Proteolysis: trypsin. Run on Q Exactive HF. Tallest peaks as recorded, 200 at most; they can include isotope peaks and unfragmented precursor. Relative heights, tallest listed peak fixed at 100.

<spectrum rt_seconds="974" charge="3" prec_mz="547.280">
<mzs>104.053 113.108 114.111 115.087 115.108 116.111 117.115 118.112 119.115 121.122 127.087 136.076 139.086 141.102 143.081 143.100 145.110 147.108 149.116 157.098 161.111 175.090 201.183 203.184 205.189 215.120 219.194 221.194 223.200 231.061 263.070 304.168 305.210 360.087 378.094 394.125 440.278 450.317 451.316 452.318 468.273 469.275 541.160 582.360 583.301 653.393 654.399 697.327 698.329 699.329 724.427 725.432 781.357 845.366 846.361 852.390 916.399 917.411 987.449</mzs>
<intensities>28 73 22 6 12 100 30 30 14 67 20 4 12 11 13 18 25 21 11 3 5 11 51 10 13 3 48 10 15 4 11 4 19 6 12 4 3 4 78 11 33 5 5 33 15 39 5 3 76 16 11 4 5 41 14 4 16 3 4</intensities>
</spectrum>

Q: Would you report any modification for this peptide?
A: Yes, the peptide has an iTRAQ 8-plex tag on the N-terminus, oxidation on M4 and an iTRAQ 8-plex tag on K9.

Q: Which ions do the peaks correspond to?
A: 451.316 y1 | 582.360 y2 | 653.393 y3 | 724.427 y4 | 468.273 b1 | 583.301 b2 | 698.329 b3 | 845.366 b4 | 916.399 b5 | 987.449 b6 | 440.278 a1 | 115.087 internal AA-CO | 143.081 internal AA | 231.061 internal DD | 263.070 internal DM[+15.9949] | 378.094 internal DDM[+15.9949] | 104.053 imm. M | 136.076 imm. Y | 305.210 tag ion | 113.108 tag reporter | 114.111 tag reporter | 115.108 tag reporter | 116.111 tag reporter | 117.115 tag reporter | 118.112 tag reporter | 119.115 tag reporter | 121.122 tag reporter | 452.318 y1 iso1 | 469.275 b1 iso1 | 654.399 y3 iso1 | 699.329 b3 iso1 | 725.432 y4 iso1

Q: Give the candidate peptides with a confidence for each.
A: [+304.2054]-YDDM[+15.9949]AAAMK[+304.2054], 0.99

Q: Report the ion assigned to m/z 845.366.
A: mz=845.366; ion=b4; description=the first 4 residues (YDDM), charge 1+

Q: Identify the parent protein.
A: Tyrosine 3-monooxygenase/tryptophan 5-monooxygenase activation protein gamma (A0A3Q1FM47), residues 20 to 28; it is shared, with other genes numbering 3.

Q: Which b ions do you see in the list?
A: b1, b2, b3, b4, b5 and b6.

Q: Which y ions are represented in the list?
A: y1, y2, y3 and y4.